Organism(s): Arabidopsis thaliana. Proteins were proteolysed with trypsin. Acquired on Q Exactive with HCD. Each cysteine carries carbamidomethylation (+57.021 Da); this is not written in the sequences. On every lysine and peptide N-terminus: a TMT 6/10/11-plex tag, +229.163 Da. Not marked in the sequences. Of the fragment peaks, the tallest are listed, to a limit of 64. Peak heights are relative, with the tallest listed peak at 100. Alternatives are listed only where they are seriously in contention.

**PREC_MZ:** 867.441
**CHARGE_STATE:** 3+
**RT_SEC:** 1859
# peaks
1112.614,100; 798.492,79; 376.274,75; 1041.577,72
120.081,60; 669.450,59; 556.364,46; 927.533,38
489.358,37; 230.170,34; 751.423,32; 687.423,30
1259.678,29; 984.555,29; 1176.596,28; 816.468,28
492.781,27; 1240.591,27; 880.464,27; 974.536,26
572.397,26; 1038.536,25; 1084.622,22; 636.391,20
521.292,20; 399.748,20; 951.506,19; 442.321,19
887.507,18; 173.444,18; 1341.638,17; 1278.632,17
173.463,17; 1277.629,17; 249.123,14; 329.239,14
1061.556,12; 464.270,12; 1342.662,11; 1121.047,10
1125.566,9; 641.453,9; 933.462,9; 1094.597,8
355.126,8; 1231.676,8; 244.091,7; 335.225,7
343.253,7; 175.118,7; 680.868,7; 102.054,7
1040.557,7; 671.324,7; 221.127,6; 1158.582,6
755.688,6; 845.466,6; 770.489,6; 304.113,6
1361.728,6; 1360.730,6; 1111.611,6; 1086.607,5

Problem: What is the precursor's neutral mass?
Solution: Neutral mass = 3 × (m/z − 1.00728) = 2599.301 Da.

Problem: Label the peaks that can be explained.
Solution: 376.274 = y1+ | 489.358 = y2+ | 636.391 = y3+ | 751.423 = y4+ | 880.464 = y5+ | 951.506 = y6+ | 1038.536 = y7+ | 1125.566 = y8+ | 1240.591 = y9+ | 1341.638 = y10+ | 671.324 = y10++ | 329.239 = b1+ | 442.321 = b2+ | 556.364 = b3+ | 669.450 = b4+ | 798.492 = b5+ | 927.533 = b6+ | 984.555 = b7+ | 1041.577 = b8+ | 1112.614 = b9+ | 1259.678 = b10+ | 1360.730 = b11+ | 572.397 = y3-CH4SO+ | 687.423 = y4-CH4SO+ | 816.468 = y5-CH4SO+ | 887.507 = y6-CH4SO+ | 974.536 = y7-CH4SO+ | 1176.596 = y9-CH4SO+ | 1094.597 = b9-H2O+ | 641.453 = a4+ | 1084.622 = a9+ | 221.127 = internal-FT-CO | 244.091 = internal-EGG | 249.123 = internal-FT | 304.113 = internal-TN[+0.9840]S | 102.054 = immonium E | 120.081 = immonium F | 230.170 = intact tag | 1361.728 = b11+ 13C

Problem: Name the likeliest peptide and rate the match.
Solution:
  VLNLEEGGAFTN[+0.9840]SSAEDM[+15.9949]LK | 99%